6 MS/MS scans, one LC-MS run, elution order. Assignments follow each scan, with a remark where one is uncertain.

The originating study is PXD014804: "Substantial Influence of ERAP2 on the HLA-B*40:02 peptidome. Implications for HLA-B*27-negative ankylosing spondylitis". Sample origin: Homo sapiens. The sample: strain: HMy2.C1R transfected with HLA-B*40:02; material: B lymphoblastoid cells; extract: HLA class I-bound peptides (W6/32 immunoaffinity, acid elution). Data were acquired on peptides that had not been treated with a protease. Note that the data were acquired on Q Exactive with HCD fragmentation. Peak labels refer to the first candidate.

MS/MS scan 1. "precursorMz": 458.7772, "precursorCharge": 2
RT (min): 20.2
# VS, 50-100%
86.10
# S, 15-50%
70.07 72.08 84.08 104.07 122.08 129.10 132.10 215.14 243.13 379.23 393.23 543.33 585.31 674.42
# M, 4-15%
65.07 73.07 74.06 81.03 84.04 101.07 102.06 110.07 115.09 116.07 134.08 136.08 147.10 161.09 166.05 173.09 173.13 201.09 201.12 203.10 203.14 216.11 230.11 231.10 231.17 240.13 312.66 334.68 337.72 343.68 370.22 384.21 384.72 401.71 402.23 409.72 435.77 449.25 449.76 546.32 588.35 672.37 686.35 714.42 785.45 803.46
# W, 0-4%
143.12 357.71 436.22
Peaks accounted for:
* 132.10 = y_1+
* 203.14 = y_2+
* 546.32 = y_6+
* 674.42 = y_7+
* 337.72 = y_7++
* 803.46 = y_8+
* 402.23 = y_8++
* 243.13 = b_2+
* 714.42 = b_7+
* 357.71 = b_7++
* 785.45 = b_8+
* 393.23 = b_8++
* 384.72 = b_8-NH3++
* 215.14 = a_2+
* 230.11 = internal-SAA
* 84.04 = E-H2O immonium
* 84.08 = K-NH3 immonium
* 86.10 = L/I immonium
* 102.06 = E immonium
ID: LEKKGSAAL
Match confidence: 0.80

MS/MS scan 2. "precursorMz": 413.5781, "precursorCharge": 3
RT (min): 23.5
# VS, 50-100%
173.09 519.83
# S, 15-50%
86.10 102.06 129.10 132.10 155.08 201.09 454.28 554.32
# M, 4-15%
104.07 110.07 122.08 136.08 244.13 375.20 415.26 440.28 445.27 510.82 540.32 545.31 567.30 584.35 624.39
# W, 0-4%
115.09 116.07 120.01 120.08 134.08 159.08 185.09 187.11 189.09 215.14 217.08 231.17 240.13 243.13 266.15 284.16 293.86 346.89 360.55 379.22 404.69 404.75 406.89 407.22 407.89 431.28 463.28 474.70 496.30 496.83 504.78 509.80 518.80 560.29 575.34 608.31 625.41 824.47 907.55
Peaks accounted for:
* 132.10 = y_1+
* 231.17 = y_2+
* 415.26 = y_4+
* 519.83 = y_9++
* 346.89 = y_9+++
* 584.35 = y_10++
* 201.09 = b_2+
* 824.47 = b_7+
* 504.78 = b_9++
* 554.32 = b_10++
* 510.82 = y_9-H2O++
* 575.34 = y_10-H2O++
* 545.31 = b_10-H2O++
* 173.09 = a_2+
* 185.09 = internal-PS
* 187.11 = internal-SV
* 266.15 = internal-PSV-H2O
* 284.16 = internal-PSV
* 496.30 = internal-PRNK
* 624.39 = internal-PRNKK
* 86.10 = L/I immonium
* 102.06 = E immonium
ID: AEPRNKKPSVL
Match confidence: 0.90
Chemical formula: C54H95N17O16 | Error: -1.5 ppm | Protein match: Sorting nexin-14 (SNX14, Q9Y5W7) | Organism: Homo sapiens

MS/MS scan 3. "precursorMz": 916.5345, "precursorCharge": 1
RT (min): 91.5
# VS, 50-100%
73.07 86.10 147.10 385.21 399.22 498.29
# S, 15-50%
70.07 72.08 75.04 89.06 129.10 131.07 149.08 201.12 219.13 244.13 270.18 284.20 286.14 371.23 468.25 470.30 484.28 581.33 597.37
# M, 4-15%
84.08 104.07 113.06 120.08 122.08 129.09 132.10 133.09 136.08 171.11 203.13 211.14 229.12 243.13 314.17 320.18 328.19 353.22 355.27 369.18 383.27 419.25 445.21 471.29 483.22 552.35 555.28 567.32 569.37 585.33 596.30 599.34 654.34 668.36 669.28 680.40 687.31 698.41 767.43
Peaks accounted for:
* 132.10 = y_1+
* 219.13 = y_2+
* 320.18 = y_3+
* 419.25 = y_4+
* 328.19 = b_3+
* 385.21 = b_4+
* 498.29 = b_5+
* 698.41 = b_7+
* 201.12 = y_2-H2O+
* 680.40 = b_7-H2O+
* 767.43 = b_8-H2O+
* 470.30 = a_5+
* 270.18 = internal-GIV
* 284.20 = internal-IGI
* 286.14 = internal-DIG
* 371.23 = internal-GIVT
* 383.27 = internal-IGIV
* 399.22 = internal-DIGI
* 72.08 = V immonium
* 86.10 = L/I immonium
ID: VDIGIVTSI
Match confidence: 0.95
Chemical formula: C41H73N9O14 | Error: -0.5 ppm | Protein match: Eukaryotic translation initiation factor 5B (EIF5B, O60841) | Organism: Homo sapiens

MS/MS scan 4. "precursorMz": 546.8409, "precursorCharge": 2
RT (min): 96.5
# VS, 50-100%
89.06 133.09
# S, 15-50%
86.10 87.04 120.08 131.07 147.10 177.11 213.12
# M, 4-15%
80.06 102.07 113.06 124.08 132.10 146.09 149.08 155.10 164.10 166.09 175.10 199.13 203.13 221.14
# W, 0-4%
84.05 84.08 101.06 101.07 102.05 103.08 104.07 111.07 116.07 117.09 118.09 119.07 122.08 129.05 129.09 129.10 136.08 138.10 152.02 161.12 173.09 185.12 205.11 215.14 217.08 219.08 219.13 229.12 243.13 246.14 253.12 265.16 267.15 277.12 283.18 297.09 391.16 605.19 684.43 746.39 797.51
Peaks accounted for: none
ID: no confident match

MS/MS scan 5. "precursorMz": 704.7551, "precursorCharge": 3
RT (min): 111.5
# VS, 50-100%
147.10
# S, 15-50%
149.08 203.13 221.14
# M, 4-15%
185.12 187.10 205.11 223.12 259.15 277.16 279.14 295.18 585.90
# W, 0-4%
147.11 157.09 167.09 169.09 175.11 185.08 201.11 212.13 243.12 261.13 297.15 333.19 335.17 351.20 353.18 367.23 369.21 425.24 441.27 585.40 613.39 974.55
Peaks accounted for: none
ID: no reliable match

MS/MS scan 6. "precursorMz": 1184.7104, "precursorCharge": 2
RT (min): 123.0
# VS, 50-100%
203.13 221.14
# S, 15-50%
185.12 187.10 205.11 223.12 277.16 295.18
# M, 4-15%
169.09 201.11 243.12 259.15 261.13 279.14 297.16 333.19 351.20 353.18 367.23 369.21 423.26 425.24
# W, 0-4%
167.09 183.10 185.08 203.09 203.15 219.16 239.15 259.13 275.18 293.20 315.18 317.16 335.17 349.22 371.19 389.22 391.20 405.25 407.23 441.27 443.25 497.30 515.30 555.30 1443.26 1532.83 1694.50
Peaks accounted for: none
ID: unknown